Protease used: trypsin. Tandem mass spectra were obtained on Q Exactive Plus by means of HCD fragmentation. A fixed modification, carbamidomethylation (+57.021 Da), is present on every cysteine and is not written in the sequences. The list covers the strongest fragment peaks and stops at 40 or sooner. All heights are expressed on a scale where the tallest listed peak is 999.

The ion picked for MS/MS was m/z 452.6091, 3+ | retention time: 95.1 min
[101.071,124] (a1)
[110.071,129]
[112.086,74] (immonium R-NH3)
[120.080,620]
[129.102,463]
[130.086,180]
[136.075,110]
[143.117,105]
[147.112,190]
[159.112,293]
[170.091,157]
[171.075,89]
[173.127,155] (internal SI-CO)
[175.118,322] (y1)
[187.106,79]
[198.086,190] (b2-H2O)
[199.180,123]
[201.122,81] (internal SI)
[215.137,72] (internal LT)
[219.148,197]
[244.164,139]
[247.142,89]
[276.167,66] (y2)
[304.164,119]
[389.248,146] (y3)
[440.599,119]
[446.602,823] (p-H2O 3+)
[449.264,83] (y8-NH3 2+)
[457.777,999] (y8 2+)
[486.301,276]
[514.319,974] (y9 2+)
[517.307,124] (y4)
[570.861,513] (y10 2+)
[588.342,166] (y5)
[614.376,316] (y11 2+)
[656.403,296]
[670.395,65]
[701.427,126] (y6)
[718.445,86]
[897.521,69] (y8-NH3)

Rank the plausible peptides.
* QSILGRIAQLTR (confidence 0.99)

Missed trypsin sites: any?
The missed-cleavage count is 1, with no cut after R6.

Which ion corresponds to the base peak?
You are looking at y8 2+ at m/z 457.777, which corresponds to the last 8 residues (GRIAQLTR), charge 2+.

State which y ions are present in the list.
y1, y2, y3, y4, y5, y6, y8, y9, y10 and y11.